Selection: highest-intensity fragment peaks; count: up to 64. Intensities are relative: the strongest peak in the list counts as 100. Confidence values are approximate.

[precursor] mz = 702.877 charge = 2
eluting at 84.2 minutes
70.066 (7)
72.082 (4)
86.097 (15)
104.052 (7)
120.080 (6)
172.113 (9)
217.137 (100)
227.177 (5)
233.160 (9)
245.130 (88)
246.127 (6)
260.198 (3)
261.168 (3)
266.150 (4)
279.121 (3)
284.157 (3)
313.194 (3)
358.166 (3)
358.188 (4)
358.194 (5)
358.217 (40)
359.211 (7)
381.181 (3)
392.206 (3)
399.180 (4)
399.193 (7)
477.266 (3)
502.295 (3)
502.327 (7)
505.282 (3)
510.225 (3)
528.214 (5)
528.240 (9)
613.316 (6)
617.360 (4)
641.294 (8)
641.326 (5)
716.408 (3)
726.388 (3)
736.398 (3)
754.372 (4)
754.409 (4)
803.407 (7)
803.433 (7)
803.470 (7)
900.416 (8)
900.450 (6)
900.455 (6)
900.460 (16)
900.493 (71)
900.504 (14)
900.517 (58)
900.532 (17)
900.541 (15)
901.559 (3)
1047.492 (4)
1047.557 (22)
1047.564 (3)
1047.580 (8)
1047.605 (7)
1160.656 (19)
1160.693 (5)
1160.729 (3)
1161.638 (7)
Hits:
  MILFPSVDELLK (high, 99%)
Elemental formula: C66H109N13O18S; Calculated mass: 1403.7734 Da; Explained intensity: 49%; From protein: DNA-directed RNA polymerase subunit omega (rpoZ, A5VKQ8); Precursor neutral mass: 1403.739 Da
Assigned peaks:
260.198,y(2)
502.327,y(4)
617.360,y(5)
716.408,y(6)
803.433,y(7)
900.504,y(8)
1047.580,y(9)
1160.656,y(10)
245.130,b(2)
358.217,b(3)
505.282,b(4)
217.137,a(2)
227.177,int(IL)
266.150,int(PSV-H2O)
284.157,int(PSV)
358.166,int(DEL)
399.193,int(PSVD)
70.066,imm(P)
72.082,imm(V)
86.097,imm(L/I)
104.052,imm(M)
120.080,imm(F)

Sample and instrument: Experimental condition: organism: Lactobacillus reuteri; strain: ATCC 23272; material: cell pellet; time: 60 h growth; medium: MRS broth, anaerobic. Digested with trypsin. Spectra from TripleTOF 5600.